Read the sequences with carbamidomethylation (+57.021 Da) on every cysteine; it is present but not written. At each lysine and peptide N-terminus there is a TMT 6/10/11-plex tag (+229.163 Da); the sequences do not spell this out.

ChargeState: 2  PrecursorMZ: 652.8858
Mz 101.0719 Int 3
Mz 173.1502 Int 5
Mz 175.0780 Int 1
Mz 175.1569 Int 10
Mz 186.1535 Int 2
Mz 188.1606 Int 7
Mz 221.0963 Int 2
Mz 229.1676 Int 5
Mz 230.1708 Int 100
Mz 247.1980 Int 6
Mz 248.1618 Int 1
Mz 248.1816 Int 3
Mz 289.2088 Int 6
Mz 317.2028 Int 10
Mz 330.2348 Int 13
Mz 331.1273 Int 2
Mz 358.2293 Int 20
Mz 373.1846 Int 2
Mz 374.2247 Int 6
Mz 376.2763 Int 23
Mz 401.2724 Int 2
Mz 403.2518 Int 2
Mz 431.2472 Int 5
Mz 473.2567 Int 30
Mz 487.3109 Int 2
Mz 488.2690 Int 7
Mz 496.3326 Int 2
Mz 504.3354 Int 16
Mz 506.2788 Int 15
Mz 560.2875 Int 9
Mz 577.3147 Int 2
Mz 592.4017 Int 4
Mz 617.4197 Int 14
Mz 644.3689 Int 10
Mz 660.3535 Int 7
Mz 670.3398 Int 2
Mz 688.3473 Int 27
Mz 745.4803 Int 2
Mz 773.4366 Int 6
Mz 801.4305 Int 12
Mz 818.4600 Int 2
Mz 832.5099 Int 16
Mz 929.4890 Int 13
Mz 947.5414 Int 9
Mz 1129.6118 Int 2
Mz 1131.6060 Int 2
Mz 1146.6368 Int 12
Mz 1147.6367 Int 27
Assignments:
376.2763 → y1 +K
504.3354 → y2 +Q
617.4197 → y3 +L
745.4803 → y4 +Q
832.5099 → y5 +S
947.5414 → y6 +D
358.2293 → b1 +Q
473.2567 → b2 +D
560.2875 → b3 +S
688.3473 → b4 +Q
801.4305 → b5 +L
929.4890 → b6 +Q
487.3109 → y2-NH3
670.3398 → b4-H2O
330.2348 → a1
660.3535 → a4
773.4366 → a5
644.3689 → parent-NH3(2+)
331.1273 → int. DSQ
101.0719 → immonium Q
230.1708 → whole tag
Suggested sequence: QDSQLQK
Match confidence: firm, 99%
Other contenders: none close
Molecular formula: C50[13C]8H99N13[15N]2O18; Monoisotopic mass: 1303.7502 Da; Error: +5.3 ppm; Explained intensity: 69%; Backbone bonds with an ion: 6 of 6; Neutral mass: 1303.757 Da

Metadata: The proteins underwent trypsin digestion. The instrument was Q Exactive HF.